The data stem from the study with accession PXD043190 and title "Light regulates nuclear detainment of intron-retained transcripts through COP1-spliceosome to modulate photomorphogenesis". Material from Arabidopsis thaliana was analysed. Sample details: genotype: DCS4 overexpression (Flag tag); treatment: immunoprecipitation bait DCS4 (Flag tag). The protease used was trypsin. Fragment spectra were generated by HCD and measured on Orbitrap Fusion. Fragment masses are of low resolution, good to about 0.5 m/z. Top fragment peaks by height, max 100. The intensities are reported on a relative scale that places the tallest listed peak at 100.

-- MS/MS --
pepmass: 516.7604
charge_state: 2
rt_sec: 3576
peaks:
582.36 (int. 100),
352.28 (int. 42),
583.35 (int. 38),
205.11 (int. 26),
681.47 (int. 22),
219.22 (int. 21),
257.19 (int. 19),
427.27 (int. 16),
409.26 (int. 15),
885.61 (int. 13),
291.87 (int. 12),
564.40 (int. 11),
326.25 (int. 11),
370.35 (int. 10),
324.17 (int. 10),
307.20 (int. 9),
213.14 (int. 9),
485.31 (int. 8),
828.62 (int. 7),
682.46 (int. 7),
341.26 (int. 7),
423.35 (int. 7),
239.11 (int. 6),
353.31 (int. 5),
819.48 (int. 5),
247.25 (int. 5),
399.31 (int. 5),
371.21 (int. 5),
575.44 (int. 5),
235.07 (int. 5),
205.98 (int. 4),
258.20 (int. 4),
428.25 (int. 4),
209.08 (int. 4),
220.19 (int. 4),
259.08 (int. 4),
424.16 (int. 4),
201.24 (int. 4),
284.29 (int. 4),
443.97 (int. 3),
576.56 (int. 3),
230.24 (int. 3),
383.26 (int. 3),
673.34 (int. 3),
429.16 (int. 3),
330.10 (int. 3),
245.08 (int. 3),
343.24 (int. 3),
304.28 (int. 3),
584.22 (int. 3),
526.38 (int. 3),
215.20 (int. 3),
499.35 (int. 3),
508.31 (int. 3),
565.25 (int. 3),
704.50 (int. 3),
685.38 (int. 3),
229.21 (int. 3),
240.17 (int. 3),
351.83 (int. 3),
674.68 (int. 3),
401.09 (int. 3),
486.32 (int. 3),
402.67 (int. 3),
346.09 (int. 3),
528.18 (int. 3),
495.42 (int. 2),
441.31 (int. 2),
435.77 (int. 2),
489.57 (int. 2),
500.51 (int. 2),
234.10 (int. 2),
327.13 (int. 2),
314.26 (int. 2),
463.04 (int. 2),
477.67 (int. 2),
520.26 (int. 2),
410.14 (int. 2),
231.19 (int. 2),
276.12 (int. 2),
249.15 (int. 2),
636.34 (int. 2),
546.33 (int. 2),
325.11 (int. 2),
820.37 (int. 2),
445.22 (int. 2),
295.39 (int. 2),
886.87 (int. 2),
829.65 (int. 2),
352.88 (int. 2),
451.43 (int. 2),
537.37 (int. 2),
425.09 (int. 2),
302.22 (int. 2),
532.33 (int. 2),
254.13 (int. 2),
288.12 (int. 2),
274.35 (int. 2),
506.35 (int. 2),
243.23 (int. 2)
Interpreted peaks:
ion	m/z
y2 +TH	257.19
y3 +L	370.35
y4 +D	485.31
y5 +P	582.36
y5(2+)	291.87
y6 +V	681.47
y7 +F	828.62
y8 +G	885.61
b2 +FG	205.11
b3 +F	352.28
b4 +V	451.43
y5-H2O	564.40
a3	324.17
y4 isotope	486.32
y5-H2O isotope	565.25
y5 isotope	583.35
y6 isotope	682.46
y7 isotope	829.65
ID: FGFVPDLTH - 0.99
Modifications: none | Calculated mass: 1031.5076 Da | Mass error: -1.3 ppm | Matched intensity: 51% | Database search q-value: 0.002 | Measured neutral mass: 1031.506 Da | Order not fixed by the main ion series: T8-H9